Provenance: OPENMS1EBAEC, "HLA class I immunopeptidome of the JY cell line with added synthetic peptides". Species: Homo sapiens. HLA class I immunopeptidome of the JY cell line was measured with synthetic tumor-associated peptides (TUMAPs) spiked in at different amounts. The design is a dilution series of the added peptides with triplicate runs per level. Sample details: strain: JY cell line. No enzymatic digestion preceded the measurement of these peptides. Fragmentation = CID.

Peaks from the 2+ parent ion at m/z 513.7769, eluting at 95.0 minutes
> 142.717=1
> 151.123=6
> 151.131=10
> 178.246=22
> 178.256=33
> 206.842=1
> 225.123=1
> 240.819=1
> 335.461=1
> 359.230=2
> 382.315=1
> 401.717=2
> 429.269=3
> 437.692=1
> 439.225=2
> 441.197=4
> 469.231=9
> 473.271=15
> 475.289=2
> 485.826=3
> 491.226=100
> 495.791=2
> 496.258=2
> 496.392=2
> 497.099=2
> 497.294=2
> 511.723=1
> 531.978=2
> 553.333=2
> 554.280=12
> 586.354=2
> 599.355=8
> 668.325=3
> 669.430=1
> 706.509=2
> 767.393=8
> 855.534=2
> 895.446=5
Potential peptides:
#1 LDPDIGGVAVA 65%
#2 [Gln->pyro-Glu]-QLTDLNVQL 25%
The fragments do not clearly separate these candidates.
Fragment ions (top candidate):
359.230	y4
473.271	y6
586.354	y7
441.197	b4
554.280	b5
668.325	b7
767.393	b8
895.446	y10-H2O